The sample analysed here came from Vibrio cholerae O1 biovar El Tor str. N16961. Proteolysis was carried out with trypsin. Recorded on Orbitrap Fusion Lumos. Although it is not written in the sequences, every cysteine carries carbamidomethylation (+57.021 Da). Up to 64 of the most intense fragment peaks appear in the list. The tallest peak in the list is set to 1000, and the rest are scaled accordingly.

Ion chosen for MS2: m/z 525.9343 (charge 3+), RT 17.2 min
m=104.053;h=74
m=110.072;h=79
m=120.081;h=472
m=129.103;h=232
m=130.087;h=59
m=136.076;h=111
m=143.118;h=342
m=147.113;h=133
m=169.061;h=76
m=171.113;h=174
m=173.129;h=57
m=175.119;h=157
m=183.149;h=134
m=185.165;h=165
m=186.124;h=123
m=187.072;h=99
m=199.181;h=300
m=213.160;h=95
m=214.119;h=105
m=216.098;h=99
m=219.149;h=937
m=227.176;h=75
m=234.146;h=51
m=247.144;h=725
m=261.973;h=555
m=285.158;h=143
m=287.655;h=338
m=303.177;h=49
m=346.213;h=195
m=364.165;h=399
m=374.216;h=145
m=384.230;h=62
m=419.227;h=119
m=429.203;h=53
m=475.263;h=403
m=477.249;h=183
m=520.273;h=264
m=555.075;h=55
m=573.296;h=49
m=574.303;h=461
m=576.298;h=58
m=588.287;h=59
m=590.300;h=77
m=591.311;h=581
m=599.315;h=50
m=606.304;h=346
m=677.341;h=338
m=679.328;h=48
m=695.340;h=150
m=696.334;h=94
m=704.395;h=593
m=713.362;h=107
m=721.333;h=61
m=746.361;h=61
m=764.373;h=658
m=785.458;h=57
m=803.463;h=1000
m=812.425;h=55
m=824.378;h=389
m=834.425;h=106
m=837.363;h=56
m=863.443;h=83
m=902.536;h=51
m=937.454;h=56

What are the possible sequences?
* AVNVNTNVSAMTAQR (confident, 99%)

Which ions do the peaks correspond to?
104.053 is M immonium, 143.118 is a2, 171.113 is b2, 175.119 is y1, 285.158 is b3, 303.177 is y2, 374.216 is y3, 475.263 is y4, 599.315 is b6, 606.304 is y5, 677.341 is y6, 696.334 is b7-NH3, 713.362 is b7, 746.361 is y7-H2O, 764.373 is y7, 812.425 is b8, 863.443 is y8
Probably mixed in: FVVLATGGASK (2+, m/z 525.30): 147.113 is y1, 234.146 is y2, 247.144 is b2, 346.213 is b3, 419.227 is y5, 520.273 is y6, 591.311 is y7, 704.395 is y8, 803.463 is y9, 902.536 is y10